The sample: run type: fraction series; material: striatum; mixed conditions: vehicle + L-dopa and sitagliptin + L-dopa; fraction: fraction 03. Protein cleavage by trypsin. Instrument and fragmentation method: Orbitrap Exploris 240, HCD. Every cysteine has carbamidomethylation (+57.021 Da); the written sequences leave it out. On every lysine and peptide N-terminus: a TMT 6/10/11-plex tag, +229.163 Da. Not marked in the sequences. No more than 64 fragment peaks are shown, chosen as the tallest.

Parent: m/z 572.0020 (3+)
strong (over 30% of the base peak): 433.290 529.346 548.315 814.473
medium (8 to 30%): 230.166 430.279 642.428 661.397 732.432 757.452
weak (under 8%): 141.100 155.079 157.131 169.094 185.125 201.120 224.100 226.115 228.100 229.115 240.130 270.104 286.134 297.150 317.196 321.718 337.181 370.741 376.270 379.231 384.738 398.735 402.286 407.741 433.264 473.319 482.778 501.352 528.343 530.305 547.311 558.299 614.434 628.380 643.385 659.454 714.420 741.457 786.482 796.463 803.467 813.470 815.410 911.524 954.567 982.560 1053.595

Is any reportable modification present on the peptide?
No.

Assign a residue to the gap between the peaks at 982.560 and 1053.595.
Subtraction gives 71.035, which matches the residue mass of alanine (A) (71.037).

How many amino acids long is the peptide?
Residues: 13.

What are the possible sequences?
- SLVLDGPAALDGK	99%

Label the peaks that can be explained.
- 376.270: y1
- 433.290: y2
- 548.315: y3
- 661.397: y4
- 732.432: y5
- 803.467: y6
- 317.196: b1
- 430.279: b2
- 529.346: b3
- 642.428: b4
- 757.452: b5
- 814.473: b6
- 911.524: b7
- 982.560: b8
- 1053.595: b9
- 530.305: y3-H2O
- 643.385: y4-H2O
- 714.420: y5-H2O
- 796.463: b6-H2O
- 402.286: a2
- 501.352: a3
- 614.434: a4
- 786.482: a6
- 954.567: a8
- 141.100: internal-PA-CO
- 155.079: internal-GP
- 157.131: internal-AL-CO
- 169.094: internal-PA
- 185.125: internal-AL
- 201.120: internal-LD-CO
- 226.115: internal-GPA
- 229.115: internal-LD
- 240.130: internal-PAA
- 270.104: internal-DGP
- 286.134: internal-LDG
- 297.150: internal-GPAA
- 230.166: tag ion

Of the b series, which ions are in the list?
b1, b2, b3, b4, b5, b6, b7, b8 and b9.

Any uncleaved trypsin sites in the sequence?
Missed sites: 0.